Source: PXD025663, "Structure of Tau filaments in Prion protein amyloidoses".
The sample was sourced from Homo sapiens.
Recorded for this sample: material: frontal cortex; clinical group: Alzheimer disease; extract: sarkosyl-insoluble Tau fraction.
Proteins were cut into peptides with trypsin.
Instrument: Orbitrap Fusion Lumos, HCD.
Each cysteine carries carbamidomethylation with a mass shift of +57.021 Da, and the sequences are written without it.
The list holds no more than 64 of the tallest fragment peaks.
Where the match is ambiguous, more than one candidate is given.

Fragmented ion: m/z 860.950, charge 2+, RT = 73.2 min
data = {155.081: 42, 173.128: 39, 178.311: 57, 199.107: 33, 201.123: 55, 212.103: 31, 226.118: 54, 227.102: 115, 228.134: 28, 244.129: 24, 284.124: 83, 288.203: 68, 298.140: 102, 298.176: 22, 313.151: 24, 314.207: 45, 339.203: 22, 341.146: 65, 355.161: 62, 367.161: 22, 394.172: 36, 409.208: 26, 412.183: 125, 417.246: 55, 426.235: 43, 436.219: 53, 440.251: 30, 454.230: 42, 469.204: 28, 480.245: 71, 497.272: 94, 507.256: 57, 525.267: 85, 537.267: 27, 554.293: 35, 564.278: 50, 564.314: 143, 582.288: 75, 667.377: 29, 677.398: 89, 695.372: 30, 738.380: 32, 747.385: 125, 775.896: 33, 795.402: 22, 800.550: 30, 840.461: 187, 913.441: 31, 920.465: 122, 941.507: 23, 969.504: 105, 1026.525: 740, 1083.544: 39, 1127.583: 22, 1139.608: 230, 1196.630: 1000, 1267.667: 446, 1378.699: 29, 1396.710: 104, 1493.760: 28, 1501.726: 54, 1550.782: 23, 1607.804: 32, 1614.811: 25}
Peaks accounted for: 288.203: y2, 417.246: y3, 564.314: y4, 677.398: y5, 840.461: y6, 969.504: y7, 1026.525: y8, 1139.608: y9, 1196.630: y10, 1267.667: y11, 1396.710: y12, 1493.760: y13, 747.385: y13++, 1550.782: y14, 775.896: y14++, 1607.804: y15, 228.134: b3, 454.230: b5, 525.267: b6, 582.288: b7, 695.372: b8, 795.402: b15++, 1378.699: y12-H2O, 738.380: y13-H2O++, 436.219: b5-H2O, 507.256: b6-H2O, 564.278: b7-H2O, 426.235: a5, 497.272: a6, 554.293: a7, 667.377: a8, 155.081: internal-GP, 199.107: internal-PE-CO, 212.103: internal-GGP, 227.102: internal-PE, 284.124: internal-GPE, 298.140: internal-PEA, 341.146: internal-GGPE, 355.161: internal-GPEA
What it could be:
1. LGGPEAGLGEYLFERL [almost certain]
Bonds covered: 15 of 15
From protein: Ferritin light chain (FTL, P02792)
Location: 155-170
Protein's organism: Homo sapiens
Termini: one end was not made by the enzyme